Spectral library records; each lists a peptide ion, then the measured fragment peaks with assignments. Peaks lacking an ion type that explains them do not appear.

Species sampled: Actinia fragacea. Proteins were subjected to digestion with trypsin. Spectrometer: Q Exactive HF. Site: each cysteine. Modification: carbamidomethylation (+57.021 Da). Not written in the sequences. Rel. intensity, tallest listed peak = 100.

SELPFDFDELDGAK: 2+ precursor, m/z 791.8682
120.081: 9 [immonium F]
129.102: 7 [y1-H2O]
130.086: 4 [y1-NH3]
147.112: 9 [y1]
183.149: 3 [int LP-CO]
189.086: 29 [a2]
201.123: 2 [y2-NH3]
211.143: 4 [int LP]
215.138: 5 [int EL-CO]
217.081: 100 [b2]
217.133: 30 [int PF-CO]
218.149: 2 [y2]
229.118: 2 [int LD]
243.133: 5 [int EL]
244.093: 2 [int DGA]
245.128: 12 [int PF]
263.102: 3 [int FD]
275.171: 14 [y3]
302.169: 1 [a3]
312.154: 2 [b3-H2O]
330.165: 10 [b3]
360.154: 20 [int PFD]
390.196: 8 [y4]
427.218: 2 [b4]
503.281: 10 [y5]
507.172: 2 [int DFDE]
507.222: 4 [int PFDF]
578.764: 2 [y10++]
614.314: 3 [y6-H2O]
618.280: 2 [y11-H2O++]
622.248: 8 [int PFDFD]
627.285: 59 [y11++]
632.322: 11 [y6]
683.828: 9 [y12++]
747.349: 12 [y7]
751.289: 4 [int PFDFDE]
894.416: 24 [y8]
1009.444: 53 [y9]
1156.512: 41 [y10]
1235.547: 4 [y11-H2O]
1253.565: 80 [y11]
1366.645: 4 [y12]
Confidence: 99%